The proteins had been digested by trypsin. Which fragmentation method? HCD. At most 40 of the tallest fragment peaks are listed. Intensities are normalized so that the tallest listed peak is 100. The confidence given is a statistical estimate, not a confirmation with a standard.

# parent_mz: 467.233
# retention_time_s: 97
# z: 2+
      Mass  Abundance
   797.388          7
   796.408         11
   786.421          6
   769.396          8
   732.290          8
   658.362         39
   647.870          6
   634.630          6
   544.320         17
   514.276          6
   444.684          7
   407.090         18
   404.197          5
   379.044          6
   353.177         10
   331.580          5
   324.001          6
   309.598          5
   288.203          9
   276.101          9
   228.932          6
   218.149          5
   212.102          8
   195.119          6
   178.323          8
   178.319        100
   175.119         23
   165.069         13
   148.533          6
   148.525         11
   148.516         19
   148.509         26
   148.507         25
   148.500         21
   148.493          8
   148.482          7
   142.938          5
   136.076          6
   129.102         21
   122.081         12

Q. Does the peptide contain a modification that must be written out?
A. Yes, namely oxidation on M1.

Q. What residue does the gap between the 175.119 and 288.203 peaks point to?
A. The residue mass of leucine or isoleucine (L/I) is 113.084, which matches the gap of 113.084.

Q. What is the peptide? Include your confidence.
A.
1. M(ox)QNQQIR - 99%

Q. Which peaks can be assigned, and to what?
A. [(175.119, "y1"), (212.102, "b2-CH4SO"), (276.101, "b2"), (288.203, "y2"), (544.320, "y4"), (658.362, "y5"), (769.396, "y6-NH3"), (786.421, "y6")]

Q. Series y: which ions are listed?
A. y1, y2, y4, y5 and y6.

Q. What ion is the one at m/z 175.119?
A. For m/z 175.119, the assignment is y1: the last residue (R), charge 1+.